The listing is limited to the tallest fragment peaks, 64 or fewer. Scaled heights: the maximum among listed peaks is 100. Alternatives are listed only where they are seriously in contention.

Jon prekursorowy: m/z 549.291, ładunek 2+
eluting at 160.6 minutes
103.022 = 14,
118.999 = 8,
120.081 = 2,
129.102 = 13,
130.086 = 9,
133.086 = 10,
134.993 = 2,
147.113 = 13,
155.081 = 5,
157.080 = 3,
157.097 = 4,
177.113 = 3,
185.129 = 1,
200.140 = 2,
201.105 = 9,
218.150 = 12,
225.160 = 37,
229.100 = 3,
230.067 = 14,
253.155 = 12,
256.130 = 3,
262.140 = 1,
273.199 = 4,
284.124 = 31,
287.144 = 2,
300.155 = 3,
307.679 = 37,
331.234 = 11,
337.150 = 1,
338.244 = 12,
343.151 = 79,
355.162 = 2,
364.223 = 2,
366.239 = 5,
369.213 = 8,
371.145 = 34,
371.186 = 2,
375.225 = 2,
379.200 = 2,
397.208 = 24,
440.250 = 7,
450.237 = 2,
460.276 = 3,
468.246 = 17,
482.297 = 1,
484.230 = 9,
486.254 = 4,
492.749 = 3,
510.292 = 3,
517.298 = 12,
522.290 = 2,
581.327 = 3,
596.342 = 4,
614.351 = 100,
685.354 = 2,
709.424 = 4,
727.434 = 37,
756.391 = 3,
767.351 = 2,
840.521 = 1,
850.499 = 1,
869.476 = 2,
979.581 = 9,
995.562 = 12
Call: HMKSKAHMK - weak
Peaks accounted for: y1 at 147.113, y4 at 486.254, y5 at 614.351, y5(2+) at 307.679, b3 at 397.208, b4 at 484.230, y1-H2O at 129.102, y1-NH3 at 130.086, y4-H2O at 468.246, b3-H2O at 379.200, a3 at 369.213

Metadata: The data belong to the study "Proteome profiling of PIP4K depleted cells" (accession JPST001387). Origin (species): Homo sapiens. Experimental condition: strain: U2OS; material: cells. Protease used: trypsin. Measurements were performed with Q Exactive as the instrument.